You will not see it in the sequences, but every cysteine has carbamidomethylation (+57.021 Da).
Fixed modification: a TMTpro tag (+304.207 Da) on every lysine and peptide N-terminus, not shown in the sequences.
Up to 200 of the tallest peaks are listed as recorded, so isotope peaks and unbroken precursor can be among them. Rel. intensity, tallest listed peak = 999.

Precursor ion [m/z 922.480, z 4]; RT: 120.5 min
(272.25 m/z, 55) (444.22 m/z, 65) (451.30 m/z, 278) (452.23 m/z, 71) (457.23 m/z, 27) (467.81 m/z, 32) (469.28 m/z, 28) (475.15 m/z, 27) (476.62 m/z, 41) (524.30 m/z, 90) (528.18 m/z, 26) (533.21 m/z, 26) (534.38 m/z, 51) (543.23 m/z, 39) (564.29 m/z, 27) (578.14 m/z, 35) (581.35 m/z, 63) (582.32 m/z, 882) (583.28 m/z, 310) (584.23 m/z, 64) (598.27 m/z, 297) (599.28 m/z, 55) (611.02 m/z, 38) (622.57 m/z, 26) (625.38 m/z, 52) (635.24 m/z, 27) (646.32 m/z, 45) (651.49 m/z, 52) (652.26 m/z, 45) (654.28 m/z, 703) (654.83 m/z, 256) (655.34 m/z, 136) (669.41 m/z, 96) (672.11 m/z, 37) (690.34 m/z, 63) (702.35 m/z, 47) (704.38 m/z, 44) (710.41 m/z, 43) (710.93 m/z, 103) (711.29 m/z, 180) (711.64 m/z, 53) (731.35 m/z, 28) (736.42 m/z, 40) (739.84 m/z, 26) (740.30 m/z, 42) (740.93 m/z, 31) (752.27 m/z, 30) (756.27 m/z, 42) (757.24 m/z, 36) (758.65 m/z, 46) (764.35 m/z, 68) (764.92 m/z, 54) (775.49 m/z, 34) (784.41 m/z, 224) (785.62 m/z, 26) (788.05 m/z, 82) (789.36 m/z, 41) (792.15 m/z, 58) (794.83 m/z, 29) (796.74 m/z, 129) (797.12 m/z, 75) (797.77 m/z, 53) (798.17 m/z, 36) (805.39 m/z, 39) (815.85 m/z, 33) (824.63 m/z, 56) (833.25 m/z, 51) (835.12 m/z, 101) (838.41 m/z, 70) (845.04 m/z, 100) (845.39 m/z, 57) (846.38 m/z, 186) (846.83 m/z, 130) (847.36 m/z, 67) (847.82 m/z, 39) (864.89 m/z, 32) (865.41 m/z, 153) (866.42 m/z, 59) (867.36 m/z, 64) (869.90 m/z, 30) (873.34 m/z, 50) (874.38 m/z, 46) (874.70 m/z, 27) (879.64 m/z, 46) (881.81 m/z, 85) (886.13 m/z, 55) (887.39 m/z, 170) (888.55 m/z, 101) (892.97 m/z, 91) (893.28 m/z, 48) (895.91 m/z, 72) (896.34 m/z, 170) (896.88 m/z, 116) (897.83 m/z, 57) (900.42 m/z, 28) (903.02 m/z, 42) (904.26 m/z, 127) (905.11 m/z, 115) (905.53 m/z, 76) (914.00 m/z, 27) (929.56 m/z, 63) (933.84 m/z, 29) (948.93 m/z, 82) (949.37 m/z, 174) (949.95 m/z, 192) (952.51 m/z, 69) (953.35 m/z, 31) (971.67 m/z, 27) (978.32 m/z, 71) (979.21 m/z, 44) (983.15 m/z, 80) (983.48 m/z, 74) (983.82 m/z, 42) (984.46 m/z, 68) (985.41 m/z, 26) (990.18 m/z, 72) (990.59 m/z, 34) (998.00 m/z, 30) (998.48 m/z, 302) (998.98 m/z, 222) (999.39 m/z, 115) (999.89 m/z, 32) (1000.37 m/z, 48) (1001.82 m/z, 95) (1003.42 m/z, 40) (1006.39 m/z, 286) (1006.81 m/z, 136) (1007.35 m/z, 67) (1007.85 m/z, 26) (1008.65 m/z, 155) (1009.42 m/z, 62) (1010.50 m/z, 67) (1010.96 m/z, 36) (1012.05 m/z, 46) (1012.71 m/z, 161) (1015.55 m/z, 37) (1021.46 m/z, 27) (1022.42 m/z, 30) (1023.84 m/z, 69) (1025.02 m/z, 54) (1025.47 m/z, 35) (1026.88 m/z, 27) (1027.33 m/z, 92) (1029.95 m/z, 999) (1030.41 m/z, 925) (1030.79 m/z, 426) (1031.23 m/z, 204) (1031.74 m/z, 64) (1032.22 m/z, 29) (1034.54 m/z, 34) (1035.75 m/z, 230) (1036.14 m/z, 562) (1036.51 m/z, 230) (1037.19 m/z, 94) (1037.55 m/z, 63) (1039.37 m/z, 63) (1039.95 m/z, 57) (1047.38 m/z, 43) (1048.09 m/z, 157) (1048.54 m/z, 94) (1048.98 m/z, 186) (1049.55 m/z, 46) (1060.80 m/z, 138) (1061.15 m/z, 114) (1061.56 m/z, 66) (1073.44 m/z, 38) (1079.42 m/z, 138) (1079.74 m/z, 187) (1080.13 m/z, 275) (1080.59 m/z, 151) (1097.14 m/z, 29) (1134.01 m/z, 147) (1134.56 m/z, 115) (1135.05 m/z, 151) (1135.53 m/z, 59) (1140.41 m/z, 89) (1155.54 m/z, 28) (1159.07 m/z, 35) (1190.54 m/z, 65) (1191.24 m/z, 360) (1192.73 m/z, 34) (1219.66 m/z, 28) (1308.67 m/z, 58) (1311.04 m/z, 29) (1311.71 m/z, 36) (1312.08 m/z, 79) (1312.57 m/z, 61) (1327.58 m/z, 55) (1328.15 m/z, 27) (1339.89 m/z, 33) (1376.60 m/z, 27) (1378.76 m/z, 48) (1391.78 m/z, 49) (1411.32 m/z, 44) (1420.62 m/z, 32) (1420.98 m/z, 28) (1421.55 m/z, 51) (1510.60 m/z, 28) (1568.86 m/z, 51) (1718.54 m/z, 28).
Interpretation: DGFQLSLGNALFTDLVVDVQDTFMSAM[Oxidation]K (likely); or DGFQLSLGNALFTDLVVDVQDTFM[Oxidation]SAMK (unlikely)
Peak assignments, assuming the first: 451.30 y1, 598.27 y2, 669.41 y3, 887.39 y5, 1034.54 y6, 1378.76 y9, 846.38 y12²⁺, 1060.80 y16²⁺, 1134.01 y17²⁺, 865.41 b5, 654.28 b10²⁺, 835.12 b13²⁺, 949.37 b15²⁺, 998.48 b16²⁺, 1048.09 b17²⁺, 452.23 y1+i, 599.28 y2+i, 866.42 b5+i, 888.55 y5+i

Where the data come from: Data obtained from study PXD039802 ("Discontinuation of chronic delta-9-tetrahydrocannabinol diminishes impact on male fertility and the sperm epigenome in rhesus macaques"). The specimen is from Macaca mulatta. Sample conditions: run type: fraction series; material: seminal fluid; mixed conditions: pre-THC, moderate THC, heavy THC and post-discontinuation samples plus pooled reference. Cleaved with trypsin. Spectra from Orbitrap Fusion. MS2 resolution: low (0.5 m/z tolerance).